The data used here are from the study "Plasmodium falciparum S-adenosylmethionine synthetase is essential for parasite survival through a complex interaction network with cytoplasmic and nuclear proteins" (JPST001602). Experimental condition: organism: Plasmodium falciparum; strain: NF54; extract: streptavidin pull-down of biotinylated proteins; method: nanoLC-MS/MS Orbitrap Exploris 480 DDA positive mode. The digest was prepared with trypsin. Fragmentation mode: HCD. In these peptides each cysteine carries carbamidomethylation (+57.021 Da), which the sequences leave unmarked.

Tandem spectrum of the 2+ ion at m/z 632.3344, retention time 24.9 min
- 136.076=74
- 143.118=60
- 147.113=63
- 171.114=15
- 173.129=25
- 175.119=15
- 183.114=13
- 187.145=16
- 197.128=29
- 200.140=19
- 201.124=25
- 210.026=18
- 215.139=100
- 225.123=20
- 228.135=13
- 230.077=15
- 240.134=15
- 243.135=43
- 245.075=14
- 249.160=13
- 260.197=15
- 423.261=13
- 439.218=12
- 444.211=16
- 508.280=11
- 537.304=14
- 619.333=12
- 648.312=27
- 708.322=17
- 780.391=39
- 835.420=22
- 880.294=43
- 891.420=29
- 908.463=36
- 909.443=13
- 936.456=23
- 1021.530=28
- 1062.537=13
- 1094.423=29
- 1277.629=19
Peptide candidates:
  ELLQNENYIK (confident)
PTMs: none
Theoretical neutral mass: 1262.6507 Da
Cleavages seen: 6 of 9
Precursor neutral mass: 1262.654 Da
Order not fixed by the main ion series: E1-L2, L3-Q4, N5-E6
Matched peaks:
- immonium Y, 136.076
- y_1, 147.113
- a_2, 215.139
- b_2-H2O, 225.123
- b_2, 243.135
- y_2, 260.197
- y_3, 423.261
- y_4, 537.304
- y_6, 780.391
- y_7-NH3, 891.420
- y_8, 1021.530